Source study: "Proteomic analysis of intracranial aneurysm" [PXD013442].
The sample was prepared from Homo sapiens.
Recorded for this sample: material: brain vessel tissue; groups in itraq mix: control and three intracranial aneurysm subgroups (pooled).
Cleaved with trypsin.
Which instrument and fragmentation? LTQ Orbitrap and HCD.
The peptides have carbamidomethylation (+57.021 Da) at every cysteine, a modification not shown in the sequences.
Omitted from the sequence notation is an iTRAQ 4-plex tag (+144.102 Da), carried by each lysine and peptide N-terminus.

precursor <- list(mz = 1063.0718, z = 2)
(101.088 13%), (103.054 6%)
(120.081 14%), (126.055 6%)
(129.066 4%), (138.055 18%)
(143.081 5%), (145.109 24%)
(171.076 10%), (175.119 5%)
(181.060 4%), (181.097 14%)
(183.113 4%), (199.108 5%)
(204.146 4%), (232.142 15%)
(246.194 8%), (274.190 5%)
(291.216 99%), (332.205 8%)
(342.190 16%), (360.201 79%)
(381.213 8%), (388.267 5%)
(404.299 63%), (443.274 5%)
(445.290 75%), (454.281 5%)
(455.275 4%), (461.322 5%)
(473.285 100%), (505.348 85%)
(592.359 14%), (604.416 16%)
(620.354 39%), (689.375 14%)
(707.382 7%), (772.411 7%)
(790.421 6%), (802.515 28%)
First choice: SQIFSTASDNQPTVTIK
Confidence: confident
PTMs: only the fixed ones
Molecular formula: C87[13C]6H153N23[15N]2O31
Theoretical neutral mass: 2124.1306 Da
Mass error: -0.7 ppm
Cleavages seen: 10 of 16
Protein: Endoplasmic reticulum chaperone BiP (HSPA5, P11021)
Organism: Homo sapiens
Peak assignments: 120.081 (imm. F); 145.109 (whole tag); 181.097 (PT-18 internal); 199.108 (PT internal); 204.146 (a1); 232.142 (b1); 274.190 (y1-17); 291.216 (y1); 332.205 (a2); 342.190 (b2-18); 360.201 (b2); 404.299 (y2); 445.290 (a3); 455.275 (b3-18); 473.285 (b3); 505.348 (y3); 592.359 (a4); 604.416 (y4); 620.354 (b4); 689.375 (b5-18); 707.382 (b5); 790.421 (b6-18); 802.515 (y6)